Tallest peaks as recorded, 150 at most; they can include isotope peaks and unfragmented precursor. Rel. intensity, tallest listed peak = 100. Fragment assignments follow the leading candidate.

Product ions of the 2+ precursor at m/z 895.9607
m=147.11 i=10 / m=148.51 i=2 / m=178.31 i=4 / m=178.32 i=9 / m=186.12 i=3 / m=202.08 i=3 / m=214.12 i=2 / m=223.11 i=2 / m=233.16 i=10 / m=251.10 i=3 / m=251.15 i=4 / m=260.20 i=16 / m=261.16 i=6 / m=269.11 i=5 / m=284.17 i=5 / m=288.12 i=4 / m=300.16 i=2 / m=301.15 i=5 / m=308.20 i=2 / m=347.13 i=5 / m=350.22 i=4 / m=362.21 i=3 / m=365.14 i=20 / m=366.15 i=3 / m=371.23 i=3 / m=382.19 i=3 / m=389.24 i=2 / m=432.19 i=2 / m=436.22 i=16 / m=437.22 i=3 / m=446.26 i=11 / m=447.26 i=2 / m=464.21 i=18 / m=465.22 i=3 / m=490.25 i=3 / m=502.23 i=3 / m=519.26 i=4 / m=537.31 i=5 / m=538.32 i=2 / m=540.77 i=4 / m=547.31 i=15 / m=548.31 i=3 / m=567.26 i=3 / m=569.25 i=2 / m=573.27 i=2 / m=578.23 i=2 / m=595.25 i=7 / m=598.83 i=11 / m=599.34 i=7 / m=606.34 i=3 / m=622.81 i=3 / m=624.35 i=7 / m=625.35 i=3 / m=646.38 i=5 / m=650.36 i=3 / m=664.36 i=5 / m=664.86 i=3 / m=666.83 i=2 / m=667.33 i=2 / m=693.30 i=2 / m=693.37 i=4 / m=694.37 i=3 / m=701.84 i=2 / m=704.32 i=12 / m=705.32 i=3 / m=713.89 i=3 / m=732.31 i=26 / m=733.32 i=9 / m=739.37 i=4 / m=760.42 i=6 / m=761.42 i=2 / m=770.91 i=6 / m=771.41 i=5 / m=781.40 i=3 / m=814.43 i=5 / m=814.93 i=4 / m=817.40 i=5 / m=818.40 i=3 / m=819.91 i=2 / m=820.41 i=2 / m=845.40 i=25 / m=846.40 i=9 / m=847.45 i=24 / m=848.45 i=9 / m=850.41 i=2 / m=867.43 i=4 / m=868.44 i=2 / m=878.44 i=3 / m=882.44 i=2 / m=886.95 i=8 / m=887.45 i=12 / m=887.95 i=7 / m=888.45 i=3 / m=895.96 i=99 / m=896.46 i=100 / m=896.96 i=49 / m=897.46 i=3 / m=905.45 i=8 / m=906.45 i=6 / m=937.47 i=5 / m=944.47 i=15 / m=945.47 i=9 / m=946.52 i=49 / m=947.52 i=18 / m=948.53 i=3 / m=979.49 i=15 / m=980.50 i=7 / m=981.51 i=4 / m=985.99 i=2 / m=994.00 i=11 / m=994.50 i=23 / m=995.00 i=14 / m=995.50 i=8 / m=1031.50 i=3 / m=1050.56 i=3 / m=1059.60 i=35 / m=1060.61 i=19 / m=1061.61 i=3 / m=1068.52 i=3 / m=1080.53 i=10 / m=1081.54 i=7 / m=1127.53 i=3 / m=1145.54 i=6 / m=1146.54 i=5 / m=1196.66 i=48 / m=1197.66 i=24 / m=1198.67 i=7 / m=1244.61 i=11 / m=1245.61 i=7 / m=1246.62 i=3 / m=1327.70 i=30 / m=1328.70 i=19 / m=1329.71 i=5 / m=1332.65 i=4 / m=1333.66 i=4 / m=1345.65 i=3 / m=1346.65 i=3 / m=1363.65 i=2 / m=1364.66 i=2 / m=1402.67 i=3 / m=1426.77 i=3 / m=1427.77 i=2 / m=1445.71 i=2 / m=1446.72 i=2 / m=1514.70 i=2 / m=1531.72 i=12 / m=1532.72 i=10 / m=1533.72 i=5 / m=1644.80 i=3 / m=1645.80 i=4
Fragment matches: [(147.11, "y1"), (186.12, "int(NV-28)"), (202.08, "int(SN)"), (214.12, "int(NV)"), (223.11, "a2"), (251.10, "b2"), (251.15, "int(HI)"), (260.20, "y2"), (269.11, "int(MH)"), (288.12, "int(TGE)"), (300.16, "int(GEL)"), (301.15, "int(SNV)"), (347.13, "b3-18"), (365.14, "b3"), (366.15, "b3 M+1"), (371.23, "y3-18"), (382.19, "int(MHI)"), (389.24, "y3"), (432.19, "int(SNVM)"), (436.22, "a4"), (437.22, "a4 M+1"), (446.26, "y4"), (447.26, "y4 M+1"), (464.21, "b4"), (465.22, "b4 M+1"), (547.31, "y5"), (548.31, "y5 M+1"), (567.26, "a5"), (573.27, "b10^2"), (578.23, "b5-17"), (595.25, "b5"), (598.83, "y11^2"), (599.34, "y11^2 M+1"), (622.81, "b11^2"), (646.38, "y6"), (664.36, "y12^2"), (664.86, "y12^2 M+1"), (701.84, "b13^2"), (704.32, "a6"), (705.32, "a6 M+1"), (713.89, "y13^2"), (732.31, "b6"), (733.32, "b6 M+1"), (760.42, "y7"), (761.42, "y7 M+1"), (770.91, "y14^2"), (771.41, "y14^2 M+1"), (814.43, "y15^2"), (814.93, "y15^2 M+1"), (817.40, "a7"), (818.40, "a7 M+1"), (845.40, "b7"), (846.40, "b7 M+1"), (847.45, "y8"), (848.45, "y8 M+1"), (886.95, "precursor-18^2"), (887.45, "precursor-17^2"), (887.95, "precursor-17^2 M+1"), (888.45, "precursor-17^2 M+2"), (895.96, "precursor^2"), (896.46, "precursor^2 M+1"), (896.96, "precursor^2 M+2"), (897.46, "precursor^2 M+3"), (944.47, "b8"), (945.47, "b8 M+1"), (946.52, "y9"), (947.52, "y9 M+1"), (948.53, "y9 M+2"), (1031.50, "b9"), (1059.60, "y10"), (1060.61, "y10 M+1"), (1061.61, "y10 M+2"), (1127.53, "b10-18"), (1145.54, "b10"), (1146.54, "b10 M+1"), (1196.66, "y11"), (1197.66, "y11 M+1"), (1198.67, "y11 M+2"), (1244.61, "b11"), (1245.61, "b11 M+1"), (1246.62, "b11 M+2"), (1327.70, "y12"), (1328.70, "y12 M+1"), (1329.71, "y12 M+2"), (1345.65, "b12"), (1346.65, "b12 M+1"), (1402.67, "b13"), (1426.77, "y13"), (1427.77, "y13 M+1"), (1514.70, "b14-17"), (1531.72, "b14"), (1532.72, "b14 M+1"), (1533.72, "b14 M+2"), (1644.80, "b15"), (1645.80, "b15 M+1")]
Top hit: YSNVMHIVSNVTGELK (confidence 99%)
Calculated mass: 1789.9033 Da
Mass error: +2.0 ppm
Residues the ladder does not order: none
Looks chimeric with: VIHAGQSPDPTTGALM(ox)PPIYANSTYLQDSPGVHK (4+, m/z 895.45): y2 284.17, b3 350.22, y5 537.31, b6 606.34, y6 624.35, b7 693.37, y7 739.37, y8 867.43, b9 905.45, b14 1332.65, y13 1445.71

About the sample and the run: The sample: organism: Homo sapiens; method: Orbitrap Fusion Lumos, trypsin digest, EThcD. Digestion: trypsin. Fragmentation used: HCD.